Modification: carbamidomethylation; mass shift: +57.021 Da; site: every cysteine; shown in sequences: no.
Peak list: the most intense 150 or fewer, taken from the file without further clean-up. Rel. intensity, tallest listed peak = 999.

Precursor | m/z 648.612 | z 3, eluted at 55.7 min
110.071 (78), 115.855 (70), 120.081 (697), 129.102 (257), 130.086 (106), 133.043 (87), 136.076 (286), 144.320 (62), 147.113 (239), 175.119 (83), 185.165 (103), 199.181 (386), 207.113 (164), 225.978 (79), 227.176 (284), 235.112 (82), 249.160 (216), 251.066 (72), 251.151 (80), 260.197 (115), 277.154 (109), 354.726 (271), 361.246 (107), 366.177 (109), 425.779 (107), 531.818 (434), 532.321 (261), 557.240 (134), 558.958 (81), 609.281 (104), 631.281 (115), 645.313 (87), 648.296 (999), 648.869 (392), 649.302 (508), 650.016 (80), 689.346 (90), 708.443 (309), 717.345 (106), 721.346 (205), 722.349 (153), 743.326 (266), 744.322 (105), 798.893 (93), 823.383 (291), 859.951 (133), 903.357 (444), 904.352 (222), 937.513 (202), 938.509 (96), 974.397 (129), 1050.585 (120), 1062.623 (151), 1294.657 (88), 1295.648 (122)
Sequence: LHDWGVDFACWCSYK, 0.99
Calculated mass: 1942.8131 Da
Matched intensity: 33%
Organism: Scophthalmus maximus
Residues the ladder does not order: L1-H2, W4-G5, V6-D7, C12-Y14
Fragment ions: Imm-H at 110.071, Imm-F at 120.081, y1-H2O+ at 129.102, y1-NH3+ at 130.086, Imm-C(cam) at 133.043, Imm-Y at 136.076, y1+ at 147.113, b2+ at 251.151, b3+ at 366.177, y4+ at 557.240, b5+ at 609.281, y5+ at 743.326, b7+ at 823.383, y6+ at 903.357, y6+ M+1 at 904.352, y7+ at 974.397

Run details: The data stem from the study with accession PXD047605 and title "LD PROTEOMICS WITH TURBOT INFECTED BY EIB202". Species of origin: Scophthalmus maximus. The sample: material: liver lipid droplets; time: 48 hours post-injection; treatment: PBS injection (control). Digestion was done with trypsin. Instrument used: Q Exactive HF. Fragmentation used: HCD.